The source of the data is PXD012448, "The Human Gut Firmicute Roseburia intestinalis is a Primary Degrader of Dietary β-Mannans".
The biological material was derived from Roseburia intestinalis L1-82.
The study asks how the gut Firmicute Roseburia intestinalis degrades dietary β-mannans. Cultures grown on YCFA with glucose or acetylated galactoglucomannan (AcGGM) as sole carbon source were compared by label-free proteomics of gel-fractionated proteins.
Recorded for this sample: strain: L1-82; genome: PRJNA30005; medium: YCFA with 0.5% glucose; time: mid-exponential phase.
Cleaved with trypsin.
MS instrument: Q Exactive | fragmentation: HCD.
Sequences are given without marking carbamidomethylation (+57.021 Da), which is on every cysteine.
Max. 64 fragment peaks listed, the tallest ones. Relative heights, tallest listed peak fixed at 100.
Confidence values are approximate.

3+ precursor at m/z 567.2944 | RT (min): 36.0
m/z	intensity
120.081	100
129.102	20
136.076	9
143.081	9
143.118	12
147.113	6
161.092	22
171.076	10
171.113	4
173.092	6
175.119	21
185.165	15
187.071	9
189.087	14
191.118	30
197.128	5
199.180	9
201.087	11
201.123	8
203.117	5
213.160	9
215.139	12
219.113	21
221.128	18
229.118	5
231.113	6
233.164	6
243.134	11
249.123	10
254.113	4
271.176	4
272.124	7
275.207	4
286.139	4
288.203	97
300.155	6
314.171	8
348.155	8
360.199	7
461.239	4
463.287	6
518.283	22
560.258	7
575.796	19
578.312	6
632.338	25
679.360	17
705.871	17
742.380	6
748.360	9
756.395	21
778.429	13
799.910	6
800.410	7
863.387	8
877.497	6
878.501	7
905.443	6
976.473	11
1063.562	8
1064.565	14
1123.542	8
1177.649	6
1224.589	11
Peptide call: TSTFLDIYAERDLR (prob. 99%)
PTMs: none
Calculated monoisotopic mass: 1698.8577 Da
Intensity explained: 57%
Backbone bonds with an ion: 8 of 13
Protein match: Formate acetyltransferase (pflB, C7G8N9)
Observed mass: 1698.861 Da
Order not shown by the fragments: I7-D12
Ions assigned: 120.081 imm(F), 136.076 imm(Y), 161.092 a(2), 171.076 b(2)-18, 173.092 int(AE-28), 175.119 y(1), 189.087 b(2), 201.087 int(AE), 201.123 int(LD-28), 221.128 int(TF-28), 229.118 int(LD), 231.113 int(TF-18), 249.123 int(TF), 271.176 y(2)-17, 272.124 b(3)-18, 288.203 y(2), 518.283 y(8)^2, 575.796 y(9)^2, 632.338 y(10)^2, 705.871 y(11)^2, 742.380 y(6)-17, 756.395 y(12)^2, 799.910 y(13)^2, 800.410 y(13)^2 iso1, 905.443 y(7)-17